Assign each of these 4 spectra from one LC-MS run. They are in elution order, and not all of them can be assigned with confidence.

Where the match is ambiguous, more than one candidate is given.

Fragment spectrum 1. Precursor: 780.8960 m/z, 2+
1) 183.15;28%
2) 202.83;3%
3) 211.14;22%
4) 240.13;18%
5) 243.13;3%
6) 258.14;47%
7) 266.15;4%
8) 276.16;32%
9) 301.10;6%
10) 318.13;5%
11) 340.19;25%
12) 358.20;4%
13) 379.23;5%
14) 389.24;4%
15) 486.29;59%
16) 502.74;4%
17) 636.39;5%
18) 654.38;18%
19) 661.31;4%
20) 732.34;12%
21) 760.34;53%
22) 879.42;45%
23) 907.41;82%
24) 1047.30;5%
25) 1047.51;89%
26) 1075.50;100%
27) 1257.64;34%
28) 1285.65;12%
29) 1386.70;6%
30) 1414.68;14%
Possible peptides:
* C(+57.02)RVN(+0.98)SAAFPAPIEK (prob. 0.90)
Identified fragments:
276.16	y2+
389.24	y3+
486.29	y4+
654.38	y6+
760.34	b7+
907.41	b8+
502.74	b9++
1075.50	b10+
1285.65	b12+
1414.68	b13+
258.14	y2-H2O+
732.34	a7+
879.42	a8+
1047.51	a10+
1257.64	a12+
183.15	int. PI-CO
211.14	int. PI
243.13	int. IE
266.15	int. PAP
340.19	int. PIE
379.23	int. PAPI

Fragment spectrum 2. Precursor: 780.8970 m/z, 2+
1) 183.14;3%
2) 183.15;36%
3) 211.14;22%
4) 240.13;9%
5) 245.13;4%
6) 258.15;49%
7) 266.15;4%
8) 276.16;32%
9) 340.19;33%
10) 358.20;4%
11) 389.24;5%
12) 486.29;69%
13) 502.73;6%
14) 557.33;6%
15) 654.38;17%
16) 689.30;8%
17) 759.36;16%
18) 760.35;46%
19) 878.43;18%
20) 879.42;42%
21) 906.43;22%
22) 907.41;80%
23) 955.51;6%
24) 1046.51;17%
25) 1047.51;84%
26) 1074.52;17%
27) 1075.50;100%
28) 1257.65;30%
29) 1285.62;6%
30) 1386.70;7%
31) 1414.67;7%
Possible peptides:
* (+43.01)-C(+57.02)KVNSGAFPAPIEK (prob. 0.75)
Identified fragments:
276.16	y2+
389.24	y3+
486.29	y4+
557.33	y5+
654.38	y6+
689.30	b6+
760.35	b7+
907.41	b8+
502.73	b9++
1075.50	b10+
1285.62	b12+
1414.67	b13+
258.15	y2-H2O+
879.42	a8+
1047.51	a10+
183.15	int. PI-CO
211.14	int. PI
245.13	int. FP
266.15	int. PAP
340.19	int. PIE

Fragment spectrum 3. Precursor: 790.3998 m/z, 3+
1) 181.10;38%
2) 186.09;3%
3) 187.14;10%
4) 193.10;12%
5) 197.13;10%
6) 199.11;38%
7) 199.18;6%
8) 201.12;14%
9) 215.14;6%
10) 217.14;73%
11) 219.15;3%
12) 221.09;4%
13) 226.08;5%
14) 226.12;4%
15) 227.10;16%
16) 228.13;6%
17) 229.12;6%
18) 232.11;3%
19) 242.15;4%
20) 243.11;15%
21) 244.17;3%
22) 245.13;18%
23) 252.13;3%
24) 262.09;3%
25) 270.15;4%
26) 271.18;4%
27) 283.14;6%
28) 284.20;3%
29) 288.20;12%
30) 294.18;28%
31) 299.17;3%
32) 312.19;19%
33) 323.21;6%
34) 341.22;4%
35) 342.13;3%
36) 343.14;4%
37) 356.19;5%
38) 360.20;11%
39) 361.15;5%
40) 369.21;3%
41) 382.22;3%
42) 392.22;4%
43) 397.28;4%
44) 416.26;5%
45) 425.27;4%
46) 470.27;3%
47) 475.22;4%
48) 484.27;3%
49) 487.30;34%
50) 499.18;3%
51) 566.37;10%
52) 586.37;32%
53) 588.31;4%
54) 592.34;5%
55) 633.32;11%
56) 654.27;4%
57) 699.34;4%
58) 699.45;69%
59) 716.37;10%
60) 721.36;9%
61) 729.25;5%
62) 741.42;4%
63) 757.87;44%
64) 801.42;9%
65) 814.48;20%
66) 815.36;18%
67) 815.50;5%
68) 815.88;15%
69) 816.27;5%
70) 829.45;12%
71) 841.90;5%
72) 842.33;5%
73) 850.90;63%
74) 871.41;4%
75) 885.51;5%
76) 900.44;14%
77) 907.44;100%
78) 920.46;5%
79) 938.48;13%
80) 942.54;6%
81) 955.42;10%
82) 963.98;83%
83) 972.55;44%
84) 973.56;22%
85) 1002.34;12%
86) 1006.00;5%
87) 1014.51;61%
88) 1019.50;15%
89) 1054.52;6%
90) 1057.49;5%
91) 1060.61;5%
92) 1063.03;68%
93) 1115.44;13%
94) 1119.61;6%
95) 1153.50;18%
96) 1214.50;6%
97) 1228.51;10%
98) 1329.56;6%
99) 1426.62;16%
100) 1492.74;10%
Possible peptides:
* MLPTIIADNAGYDSADLVAQLR, carrying a sodium ion in place of a proton (+21.982 Da) at an undetermined site (prob. 0.90)
Identified fragments:
288.20	y2+
416.26	y3+
487.30	y4+
586.37	y5+
699.45	y6+
814.48	y7+
885.51	y8+
972.55	y9+
757.87	y14++
850.90	y16++
907.44	y17++
963.98	y18++
1014.51	y19++
1063.03	y20++
245.13	b2+
271.18	y2-NH3+
470.27	y4-NH3+
841.90	y16-H2O++
1006.00	y19-NH3++
1054.52	y20-NH3++
217.14	a2+
181.10	int. PT-H2O
186.09	int. NA
187.14	int. TI-CO
193.10	int. GY-CO
197.13	int. TI-H2O
199.11	int. PT
201.12	int. DL-CO
215.14	int. TI
221.09	int. GY
229.12	int. DL
242.15	int. QL
243.11	int. NAG
284.20	int. LVA
294.18	int. LPT-H2O
299.17	int. VAQ
312.19	int. LPT
425.27	int. LPTI

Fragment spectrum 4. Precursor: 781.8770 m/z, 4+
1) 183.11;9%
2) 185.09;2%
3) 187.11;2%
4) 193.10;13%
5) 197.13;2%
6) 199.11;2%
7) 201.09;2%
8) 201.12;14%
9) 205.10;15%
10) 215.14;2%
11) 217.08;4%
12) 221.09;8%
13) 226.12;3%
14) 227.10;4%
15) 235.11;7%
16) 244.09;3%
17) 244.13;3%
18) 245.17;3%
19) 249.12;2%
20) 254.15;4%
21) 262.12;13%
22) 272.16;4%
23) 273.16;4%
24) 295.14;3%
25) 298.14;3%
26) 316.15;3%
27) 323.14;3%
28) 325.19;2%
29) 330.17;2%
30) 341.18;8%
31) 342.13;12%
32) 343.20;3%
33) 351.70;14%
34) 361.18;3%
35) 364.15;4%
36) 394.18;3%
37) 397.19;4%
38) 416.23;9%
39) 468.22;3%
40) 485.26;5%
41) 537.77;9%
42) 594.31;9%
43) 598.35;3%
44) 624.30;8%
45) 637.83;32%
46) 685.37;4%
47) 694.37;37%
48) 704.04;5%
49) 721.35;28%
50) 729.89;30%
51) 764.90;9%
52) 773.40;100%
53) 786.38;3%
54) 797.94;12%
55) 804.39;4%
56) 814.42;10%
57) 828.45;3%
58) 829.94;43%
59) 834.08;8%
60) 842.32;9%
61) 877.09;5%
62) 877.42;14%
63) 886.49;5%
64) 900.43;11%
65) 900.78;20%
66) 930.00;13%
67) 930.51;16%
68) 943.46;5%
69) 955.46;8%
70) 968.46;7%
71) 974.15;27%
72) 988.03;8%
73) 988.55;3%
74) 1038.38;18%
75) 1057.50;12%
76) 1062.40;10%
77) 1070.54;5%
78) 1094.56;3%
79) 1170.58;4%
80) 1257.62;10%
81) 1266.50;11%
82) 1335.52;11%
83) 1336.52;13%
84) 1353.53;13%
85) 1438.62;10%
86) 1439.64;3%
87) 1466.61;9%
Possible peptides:
* GFGYAEFEDLDSLLSALSLNEESLGNRR and a sodium ion in place of a proton (+21.982 Da), position not fixed by the fragments (prob. 0.90)
Identified fragments:
351.70	y6++
416.23	y7++
537.77	y9++
594.31	y10++
637.83	y11++
694.37	y12++
729.89	y13++
773.40	y14++
829.94	y15++
886.49	y16++
930.00	y17++
877.09	y23+++
900.78	y24+++
974.15	y26+++
205.10	b2+
262.12	b3+
1038.38	b9+
1266.50	b11+
1353.53	b12+
1466.61	b13+
485.26	y4-NH3+
598.35	y5-NH3+
685.37	y6-NH3+
343.20	y6-NH3++
814.42	y7-NH3+
943.46	y8-NH3+
1057.50	y9-NH3+
1170.58	y10-NH3+
1257.62	y11-NH3+
764.90	y14-NH3++
1335.52	b12-H2O+
1438.62	a13+
183.11	int. SL-H2O
193.10	int. GY-CO
201.12	int. SL
217.08	int. ES
221.09	int. GY
235.11	int. YA
244.09	int. NE
254.15	int. LSA-H2O
272.16	int. LSA
298.14	int. LDS-H2O
316.15	int. LDS
330.17	int. ESL
877.42	y23+++ iso1
930.51	y17++ iso1
1336.52	b12-H2O+ iso1

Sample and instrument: The sample is from Homo sapiens. Sample details: strain: HUDEP-2. Enzyme used for proteolysis: trypsin. Setup: Q Exactive, HCD.